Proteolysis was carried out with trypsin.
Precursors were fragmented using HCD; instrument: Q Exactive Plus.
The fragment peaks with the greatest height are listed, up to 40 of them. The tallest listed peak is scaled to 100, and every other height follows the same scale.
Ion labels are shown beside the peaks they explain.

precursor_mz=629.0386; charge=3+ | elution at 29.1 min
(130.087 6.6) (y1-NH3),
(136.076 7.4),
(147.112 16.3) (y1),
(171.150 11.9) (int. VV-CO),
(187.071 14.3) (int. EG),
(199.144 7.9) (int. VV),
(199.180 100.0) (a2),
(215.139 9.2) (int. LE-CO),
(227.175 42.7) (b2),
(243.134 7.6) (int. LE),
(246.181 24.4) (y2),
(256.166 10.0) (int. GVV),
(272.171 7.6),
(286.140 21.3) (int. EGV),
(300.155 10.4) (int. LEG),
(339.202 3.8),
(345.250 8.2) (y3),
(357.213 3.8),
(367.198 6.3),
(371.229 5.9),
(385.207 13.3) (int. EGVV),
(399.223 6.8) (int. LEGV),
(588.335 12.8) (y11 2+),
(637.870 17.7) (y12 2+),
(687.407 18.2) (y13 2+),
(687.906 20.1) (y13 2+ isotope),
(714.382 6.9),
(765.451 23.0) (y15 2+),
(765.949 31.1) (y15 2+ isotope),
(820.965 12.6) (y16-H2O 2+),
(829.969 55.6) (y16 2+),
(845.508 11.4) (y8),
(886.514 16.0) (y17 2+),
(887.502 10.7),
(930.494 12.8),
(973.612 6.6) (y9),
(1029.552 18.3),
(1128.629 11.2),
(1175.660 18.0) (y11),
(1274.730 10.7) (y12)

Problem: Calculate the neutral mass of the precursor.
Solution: Mass (neutral) 1884.094 Da, computed as (m/z − 1.00728) × 3.

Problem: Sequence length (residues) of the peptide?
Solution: It contains 18 residues.

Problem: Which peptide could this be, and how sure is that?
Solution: ILEGVVVSDKGDKTVVVK
Estimated confidence: 99%

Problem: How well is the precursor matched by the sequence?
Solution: The error is +0.4 ppm, given a calculated m/z of 629.0383.

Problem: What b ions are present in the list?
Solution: b2.

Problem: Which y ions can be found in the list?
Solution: y1, y2, y3, y8, y9, y11, y12, y13, y15, y16 and y17.

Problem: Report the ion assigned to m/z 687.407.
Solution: m/z 687.407 is identified as y13 2+, representing the last 13 residues (VVSDKGDKTVVVK), charge 2+.